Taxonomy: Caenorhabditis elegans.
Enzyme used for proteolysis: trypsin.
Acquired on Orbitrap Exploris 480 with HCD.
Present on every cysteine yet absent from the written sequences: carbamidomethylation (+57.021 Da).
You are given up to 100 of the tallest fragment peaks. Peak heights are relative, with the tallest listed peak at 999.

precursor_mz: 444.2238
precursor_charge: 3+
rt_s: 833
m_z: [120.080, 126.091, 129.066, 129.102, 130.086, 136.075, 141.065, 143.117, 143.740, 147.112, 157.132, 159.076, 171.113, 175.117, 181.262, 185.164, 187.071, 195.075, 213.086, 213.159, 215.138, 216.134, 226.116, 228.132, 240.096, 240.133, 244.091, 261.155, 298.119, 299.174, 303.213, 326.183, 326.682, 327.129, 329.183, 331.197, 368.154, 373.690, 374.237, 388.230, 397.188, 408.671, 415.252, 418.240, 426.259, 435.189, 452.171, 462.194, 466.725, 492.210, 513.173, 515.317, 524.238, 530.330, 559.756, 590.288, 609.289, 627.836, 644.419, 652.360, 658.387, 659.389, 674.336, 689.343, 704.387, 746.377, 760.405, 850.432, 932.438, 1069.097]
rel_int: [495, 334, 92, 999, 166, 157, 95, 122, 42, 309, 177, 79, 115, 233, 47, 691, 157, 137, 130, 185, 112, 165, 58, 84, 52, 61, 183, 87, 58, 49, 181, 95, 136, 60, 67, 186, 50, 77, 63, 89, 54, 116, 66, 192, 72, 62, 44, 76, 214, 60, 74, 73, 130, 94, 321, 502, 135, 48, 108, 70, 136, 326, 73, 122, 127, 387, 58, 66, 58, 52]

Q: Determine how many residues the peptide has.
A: 13 residues in total.

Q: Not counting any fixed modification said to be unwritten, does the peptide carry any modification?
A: No reportable modification.

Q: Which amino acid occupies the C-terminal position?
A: Residue: lysine (K).

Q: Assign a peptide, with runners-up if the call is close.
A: LVADGEGVGDDRK
Reliability: very high

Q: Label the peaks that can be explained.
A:
mz,ion
129.102,y1-H2O
130.086,y1-NH3
147.112,y1
185.164,a2
213.159,b2
244.091,int ADG
303.213,y2
373.690,y7++
418.240,y3
466.725,y9++
524.238,y10++
559.756,y11++
590.288,y5
609.289,y12++
746.377,y7
932.438,y9